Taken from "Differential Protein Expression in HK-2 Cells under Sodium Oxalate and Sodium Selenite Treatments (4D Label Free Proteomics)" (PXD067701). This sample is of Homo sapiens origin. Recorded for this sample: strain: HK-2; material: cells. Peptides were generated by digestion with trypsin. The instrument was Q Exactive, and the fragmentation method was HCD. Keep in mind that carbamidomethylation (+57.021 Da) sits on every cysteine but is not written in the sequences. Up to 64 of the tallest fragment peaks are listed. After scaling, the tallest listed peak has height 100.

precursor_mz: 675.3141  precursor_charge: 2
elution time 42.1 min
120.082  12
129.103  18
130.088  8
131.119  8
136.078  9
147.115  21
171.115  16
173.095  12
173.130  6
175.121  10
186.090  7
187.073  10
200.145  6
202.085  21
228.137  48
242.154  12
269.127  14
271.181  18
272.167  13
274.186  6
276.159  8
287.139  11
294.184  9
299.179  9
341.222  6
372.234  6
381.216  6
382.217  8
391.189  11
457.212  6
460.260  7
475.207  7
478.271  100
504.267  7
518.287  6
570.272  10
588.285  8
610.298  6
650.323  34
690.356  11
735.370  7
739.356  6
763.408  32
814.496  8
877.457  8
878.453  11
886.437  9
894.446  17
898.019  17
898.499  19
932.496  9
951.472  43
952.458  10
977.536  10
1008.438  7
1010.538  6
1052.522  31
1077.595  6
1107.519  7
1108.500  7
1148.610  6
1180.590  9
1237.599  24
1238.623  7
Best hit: ADACELWIDEK, probability 90%
Modified residues: only the fixed ones
Theoretical neutral mass: 1348.5969 Da
Precursor error: +12.4 ppm
Backbone bonds with an ion: 7 of 10
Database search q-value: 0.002
Organism: Homo sapiens
Stretches of unproven order: A1-D2, A3-C4, E5-L6
Identified fragments:
129.103,y1-H2O
130.088,y1-NH3
147.115,y1
187.073,b2
276.159,y2
391.189,y3
504.267,y4
690.356,y5
932.496,y7